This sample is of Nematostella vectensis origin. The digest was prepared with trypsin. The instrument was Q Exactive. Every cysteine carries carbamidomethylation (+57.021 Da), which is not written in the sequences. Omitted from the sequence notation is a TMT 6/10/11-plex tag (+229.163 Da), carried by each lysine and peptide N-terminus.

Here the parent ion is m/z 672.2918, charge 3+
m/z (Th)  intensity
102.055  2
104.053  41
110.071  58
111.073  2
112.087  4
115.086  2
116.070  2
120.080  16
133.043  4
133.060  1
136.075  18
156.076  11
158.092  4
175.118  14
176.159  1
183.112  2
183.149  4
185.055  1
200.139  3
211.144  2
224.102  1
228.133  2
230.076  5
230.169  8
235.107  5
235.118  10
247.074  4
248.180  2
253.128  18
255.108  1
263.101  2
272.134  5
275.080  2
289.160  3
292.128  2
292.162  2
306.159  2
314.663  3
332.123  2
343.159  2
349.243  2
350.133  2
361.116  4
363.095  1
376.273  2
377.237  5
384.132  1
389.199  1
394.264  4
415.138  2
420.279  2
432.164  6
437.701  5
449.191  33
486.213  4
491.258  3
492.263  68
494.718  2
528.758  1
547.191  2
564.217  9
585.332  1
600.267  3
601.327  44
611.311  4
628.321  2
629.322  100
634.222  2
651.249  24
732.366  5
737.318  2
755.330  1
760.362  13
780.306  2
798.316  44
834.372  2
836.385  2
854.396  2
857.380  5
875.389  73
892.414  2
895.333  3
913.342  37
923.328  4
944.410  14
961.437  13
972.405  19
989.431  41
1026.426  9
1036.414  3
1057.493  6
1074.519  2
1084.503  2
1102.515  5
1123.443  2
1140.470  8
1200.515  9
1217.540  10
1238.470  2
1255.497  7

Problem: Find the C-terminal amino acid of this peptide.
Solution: Arginine (R)

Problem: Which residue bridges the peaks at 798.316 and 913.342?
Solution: The peaks are 115.026 apart, matching aspartate (D) with residue mass 115.027.

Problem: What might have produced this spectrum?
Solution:
1. FDHMDNLDFSDCNR (0.99)

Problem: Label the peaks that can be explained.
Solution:
629.32  b3
875.39  b5
492.26  b2
110.07  immonium H
798.32  y6
601.33  a3
989.43  b6
104.05  immonium M
913.34  y7
449.19  y3
651.25  y5
972.41  b6-NH3
120.08  immonium F
175.12  y1
961.44  a6
760.36  b4
1217.54  b8
564.22  y4
1026.43  y8
1200.52  b8-NH3
230.17  intact tag
1140.47  y9
1255.50  y10
432.16  y3-NH3
1102.52  b7
235.11  int(FS)
272.13  y2-NH3
377.24  b1
230.08  int(DN)
857.38  b5-H2O
732.37  a4
247.07  int(MD)
133.04  immonium C(cam)
486.21  b6-H2O²⁺
611.31  b3-H2O
158.09  y1-NH3
361.12  int(MDN)
112.09  immonium R-NH3
600.27  b8-H2O²⁺
289.16  y2
895.33  y7-H2O
200.14  int(NL-CO)
547.19  y4-NH3
1238.47  y10-NH3
306.16  b3-H2O²⁺
780.31  y6-H2O
1123.44  y9-NH3
1074.52  a7
634.22  y5-NH3
228.13  int(NL)
275.08  int(CN)
343.16  int(DNL)
350.13  int(DFS)
111.07  immonium H isotope
1084.50  b7-H2O
332.12  int(DFS-H2O)
263.10  int(DF)
349.24  a1
384.13  int(DHM)
363.10  int(SDC)

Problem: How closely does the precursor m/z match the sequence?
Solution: +1.2 ppm, based on a calculated m/z of 672.2910.

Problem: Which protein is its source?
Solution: JmjC domain-containing protein (NEMVEDRAFT_v1g172835, A7SPF6), residues 278 to 291.